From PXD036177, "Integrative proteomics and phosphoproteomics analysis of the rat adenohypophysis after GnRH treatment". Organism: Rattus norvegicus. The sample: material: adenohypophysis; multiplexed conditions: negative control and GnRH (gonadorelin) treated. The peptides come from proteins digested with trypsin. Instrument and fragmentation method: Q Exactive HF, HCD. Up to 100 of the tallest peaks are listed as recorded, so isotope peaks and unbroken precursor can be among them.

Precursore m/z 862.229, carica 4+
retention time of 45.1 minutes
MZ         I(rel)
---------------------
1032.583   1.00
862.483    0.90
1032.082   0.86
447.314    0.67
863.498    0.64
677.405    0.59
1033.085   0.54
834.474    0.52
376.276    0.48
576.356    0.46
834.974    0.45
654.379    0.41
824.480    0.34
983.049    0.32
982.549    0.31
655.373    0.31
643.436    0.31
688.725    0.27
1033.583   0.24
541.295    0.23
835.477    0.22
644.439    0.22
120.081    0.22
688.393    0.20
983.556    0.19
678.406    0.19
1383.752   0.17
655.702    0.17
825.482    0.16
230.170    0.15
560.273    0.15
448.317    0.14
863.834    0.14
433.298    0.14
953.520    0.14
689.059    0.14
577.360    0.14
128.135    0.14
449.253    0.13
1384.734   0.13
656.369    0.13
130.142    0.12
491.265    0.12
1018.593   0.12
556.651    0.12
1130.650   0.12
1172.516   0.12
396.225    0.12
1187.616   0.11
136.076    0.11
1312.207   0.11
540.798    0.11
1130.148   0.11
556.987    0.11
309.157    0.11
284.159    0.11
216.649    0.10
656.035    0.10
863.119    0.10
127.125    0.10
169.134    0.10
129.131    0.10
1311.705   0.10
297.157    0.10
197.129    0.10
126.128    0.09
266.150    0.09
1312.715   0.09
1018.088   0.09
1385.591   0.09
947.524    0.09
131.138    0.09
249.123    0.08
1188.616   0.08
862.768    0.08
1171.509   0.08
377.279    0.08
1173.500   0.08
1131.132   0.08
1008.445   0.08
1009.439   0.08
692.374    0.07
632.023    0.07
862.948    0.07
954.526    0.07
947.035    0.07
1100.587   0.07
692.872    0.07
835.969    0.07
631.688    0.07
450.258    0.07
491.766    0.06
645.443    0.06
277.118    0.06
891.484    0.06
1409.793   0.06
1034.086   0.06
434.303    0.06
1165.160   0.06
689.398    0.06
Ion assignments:
y(1): 376.276
y(2): 447.314
y(3): 576.356
y(4): 677.405
y(5): 824.480
y(6): 953.520
y(7): 1100.587
y(8): 1187.616
y(10): 1383.752
y(10)(2+): 692.374
b(3): 541.295
b(4): 654.379
b(7)(2+): 491.265
b(8)(2+): 540.798
b(11)(2+): 834.474
b(11)(3+): 556.651
b(13)(2+): 947.035
b(13)(3+): 631.688
b(14)(2+): 982.549
b(14)(3+): 655.373
b(15)(2+): 1032.082
b(15)(3+): 688.393
b(17)(2+): 1130.148
b(20)(2+): 1311.705
int(VP-28): 169.134
int(VP): 197.129
int(FT): 249.123
int(PVS-18): 266.150
int(FE): 277.118
int(PVS): 284.159
int(PQA): 297.157
int(PQAV): 396.225
int(HLPT): 449.253
int(PVSFE): 560.273
immonium F: 120.081
cleaved tag: 230.170
tag reporter: 126.128
tag reporter: 127.125
tag reporter: 128.135
tag reporter: 129.131
tag reporter: 130.142
tag reporter: 131.138
y(1) 13C: 377.279
y(2) 13C: 448.317
int(HLPT) 13C: 450.258
b(7)(2+) 13C: 491.766
b(11)(3+) 13C: 556.987
y(3) 13C: 577.360
b(13)(3+) 13C: 632.023
b(14)(3+) 13C: 655.702
b(14)(3+) 13C2: 656.035
b(14)(3+) 13C3: 656.369
y(4) 13C: 678.406
b(15)(3+) 13C: 688.725
b(15)(3+) 13C2: 689.059
b(15)(3+) 13C3: 689.398
y(10)(2+) 13C: 692.872
y(5) 13C: 825.482
b(11)(2+) 13C: 834.974
b(11)(2+) 13C2: 835.477
y(6) 13C: 954.526
b(14)(2+) 13C: 983.049
b(14)(2+) 13C2: 983.556
b(15)(2+) 13C: 1032.583
b(15)(2+) 13C2: 1033.085
b(15)(2+) 13C3: 1033.583
b(17)(2+) 13C: 1130.650
y(8) 13C: 1188.616
b(20)(2+) 13C: 1312.207
b(20)(2+) 13C2: 1312.715
Candidates:
- (+229.16)-SSHLPTEVTEK(+229.16)PQAVPVSFEFTEAK(+229.16) 99%
Formula: C148[13C]12H252N33[15N]3O47
Matched intensity: 76%
Cleavages seen: 16 of 24
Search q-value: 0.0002
Order not fixed by the main ion series: S1-H3, P5-E7, T9-K11, P12-Q13, P16-V17